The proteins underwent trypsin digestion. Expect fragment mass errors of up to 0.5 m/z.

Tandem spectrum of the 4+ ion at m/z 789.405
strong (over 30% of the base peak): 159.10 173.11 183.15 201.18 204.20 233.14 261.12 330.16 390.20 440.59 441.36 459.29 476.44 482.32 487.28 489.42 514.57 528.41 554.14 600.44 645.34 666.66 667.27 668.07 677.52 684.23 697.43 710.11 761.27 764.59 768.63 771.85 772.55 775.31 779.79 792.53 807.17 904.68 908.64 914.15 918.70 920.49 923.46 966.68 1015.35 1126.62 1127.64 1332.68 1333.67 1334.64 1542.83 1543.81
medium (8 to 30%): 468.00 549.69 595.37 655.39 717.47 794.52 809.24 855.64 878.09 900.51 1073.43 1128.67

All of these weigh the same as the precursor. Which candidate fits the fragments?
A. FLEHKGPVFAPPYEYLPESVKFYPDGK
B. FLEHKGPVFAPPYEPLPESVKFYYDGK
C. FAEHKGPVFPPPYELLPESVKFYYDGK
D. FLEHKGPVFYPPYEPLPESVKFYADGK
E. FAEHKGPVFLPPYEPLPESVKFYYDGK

B
Looking at matched b and y ions, we get 16 for A, 23 for B, 10 for C, 9 for D and 17 for E.

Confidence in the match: very strong
Labelled peaks: {"204.20": "y2", "233.14": "a2", "261.12": "b2", "390.20": "b3", "482.32": "y4", "528.41": "b9^2", "645.34": "y5", "655.39": "b5", "771.85": "y13^2", "792.53": "y6", "807.17": "b14^2", "809.24": "y21-H2O^3", "855.64": "b15^2", "908.64": "b8", "920.49": "y7", "966.68": "y16^2", "1015.35": "y17^2", "1126.62": "b10", "1127.64": "b10 13C", "1332.68": "y11", "1333.67": "y11 13C", "1542.83": "y13", "1543.81": "y13 13C"}